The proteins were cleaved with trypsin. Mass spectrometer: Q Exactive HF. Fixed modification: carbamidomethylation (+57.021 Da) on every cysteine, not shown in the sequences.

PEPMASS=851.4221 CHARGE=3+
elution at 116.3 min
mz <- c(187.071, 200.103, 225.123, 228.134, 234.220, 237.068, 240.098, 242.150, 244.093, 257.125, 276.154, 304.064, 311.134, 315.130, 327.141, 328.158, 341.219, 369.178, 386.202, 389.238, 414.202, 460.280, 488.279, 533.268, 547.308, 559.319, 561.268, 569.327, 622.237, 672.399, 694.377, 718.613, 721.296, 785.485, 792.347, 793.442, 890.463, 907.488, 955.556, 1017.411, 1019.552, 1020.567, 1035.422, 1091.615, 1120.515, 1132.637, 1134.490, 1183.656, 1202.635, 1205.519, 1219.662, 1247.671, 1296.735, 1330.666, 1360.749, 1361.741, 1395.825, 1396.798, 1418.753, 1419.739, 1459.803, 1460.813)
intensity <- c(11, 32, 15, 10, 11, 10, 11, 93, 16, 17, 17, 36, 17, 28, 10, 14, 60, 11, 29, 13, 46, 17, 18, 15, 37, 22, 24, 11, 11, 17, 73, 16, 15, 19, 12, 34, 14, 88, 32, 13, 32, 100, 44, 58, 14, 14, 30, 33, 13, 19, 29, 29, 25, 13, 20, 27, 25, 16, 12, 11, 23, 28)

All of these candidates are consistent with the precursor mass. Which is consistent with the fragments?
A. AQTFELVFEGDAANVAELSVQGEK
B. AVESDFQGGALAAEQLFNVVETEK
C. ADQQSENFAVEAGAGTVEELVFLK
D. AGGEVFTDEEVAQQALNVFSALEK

Answer: D (AGGEVFTDEEVAQQALNVFSALEK). Matched b and y fragment ions: 2 for A, 1 for B, 3 for C and 17 for D.

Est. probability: 0.99
Assigned peaks: {"187.071": "int(GE)", "200.103": "int(AQ)", "228.134": "int(LN)", "244.093": "int(GGE)", "257.125": "int(QQ)", "276.154": "y2+", "315.130": "b4+", "328.158": "int(AQQ)", "386.202": "a5+", "389.238": "y3+", "414.202": "b5+", "460.280": "y4+", "533.268": "a6+", "547.308": "y5+", "561.268": "b6+", "694.377": "y6+", "793.442": "y7+", "890.463": "y8-NH3+", "907.488": "y8+", "1017.411": "b10-H2O+", "1020.567": "y9+", "1035.422": "b10+", "1091.615": "y10+", "1134.490": "b11+", "1202.635": "y11-NH3+", "1205.519": "b12+", "1219.662": "y11+", "1418.753": "y13+"}
Likely co-fragmented peptide: IQVIDISM[+15.9949]ILAEAIR, charge 2, m/z 850.98; its peaks: b2+ 242.150, b3+ 341.219, y4+ 488.279, y5+ 559.319, b5+ 569.327, y6+ 672.399, y7+ 785.485, y9+ 1019.552, y10+ 1132.637, y11+ 1247.671, y12+ 1360.749